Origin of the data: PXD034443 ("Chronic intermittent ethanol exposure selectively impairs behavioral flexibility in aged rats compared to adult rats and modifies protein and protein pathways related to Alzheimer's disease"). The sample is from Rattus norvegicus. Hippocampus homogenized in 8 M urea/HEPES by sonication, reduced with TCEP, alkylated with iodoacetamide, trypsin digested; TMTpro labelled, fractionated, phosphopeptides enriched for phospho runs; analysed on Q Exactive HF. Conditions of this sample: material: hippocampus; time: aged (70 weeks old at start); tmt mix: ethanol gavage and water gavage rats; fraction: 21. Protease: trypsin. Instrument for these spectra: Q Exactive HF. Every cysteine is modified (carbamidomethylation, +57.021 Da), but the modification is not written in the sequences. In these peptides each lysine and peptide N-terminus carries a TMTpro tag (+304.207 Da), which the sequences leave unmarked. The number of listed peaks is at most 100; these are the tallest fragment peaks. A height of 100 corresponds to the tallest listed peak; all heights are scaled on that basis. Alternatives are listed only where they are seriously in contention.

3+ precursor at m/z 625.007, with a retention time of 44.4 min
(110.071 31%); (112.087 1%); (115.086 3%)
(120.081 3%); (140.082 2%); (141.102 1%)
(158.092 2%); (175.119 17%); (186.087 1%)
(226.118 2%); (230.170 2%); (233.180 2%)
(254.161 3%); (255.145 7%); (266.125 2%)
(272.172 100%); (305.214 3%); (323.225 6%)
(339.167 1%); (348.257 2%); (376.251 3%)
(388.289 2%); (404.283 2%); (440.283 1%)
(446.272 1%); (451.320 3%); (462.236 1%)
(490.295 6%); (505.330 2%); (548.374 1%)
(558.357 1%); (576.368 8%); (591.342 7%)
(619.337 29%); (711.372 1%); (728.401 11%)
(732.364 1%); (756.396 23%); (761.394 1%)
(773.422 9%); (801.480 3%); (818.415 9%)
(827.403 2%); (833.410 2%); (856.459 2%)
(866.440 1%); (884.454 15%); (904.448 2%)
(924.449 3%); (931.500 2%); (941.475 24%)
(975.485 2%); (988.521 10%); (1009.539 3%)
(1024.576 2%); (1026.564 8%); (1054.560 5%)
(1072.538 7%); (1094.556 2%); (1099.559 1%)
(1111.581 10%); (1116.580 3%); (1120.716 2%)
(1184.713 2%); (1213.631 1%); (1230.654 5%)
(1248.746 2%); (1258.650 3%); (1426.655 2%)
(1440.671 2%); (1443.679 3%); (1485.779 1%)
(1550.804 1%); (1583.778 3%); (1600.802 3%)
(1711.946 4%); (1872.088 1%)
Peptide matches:
1. VTAPQPAATNGDLASR (0.99)
Modified residues: only the fixed ones; Elemental formula: C73[13C]7H134N22[15N]2O27; Calculated monoisotopic mass: 1872.0026 Da; Observed mass: 1871.999 Da
Identified fragments: y1 at 175.119; y4 at 446.272; y7 at 732.364; y8 at 833.410; y9 at 904.448; y10 at 975.485; y11 at 1072.538; b1 at 404.283; b2 at 505.330; b3 at 576.368; b5 at 801.480; y1-NH3 at 158.092; b3-H2O at 558.357; a3 at 548.374; p-NH3+++ at 619.337; Imm-R-NH3 at 112.087; cleaved tag at 305.214
Another precursor seems to contribute: ANEHQGIGFLNDPR (3+, m/z 624.66): y2 at 272.172; b2 at 490.295; b4 at 756.396; y6 at 761.394; y7 at 818.415; b5 at 884.454; y8 at 931.500; b6 at 941.475; y9 at 988.521; b7 at 1054.560; b8 at 1111.581; y10 at 1116.580; b9 at 1258.650; b11 at 1485.779; b12 at 1600.802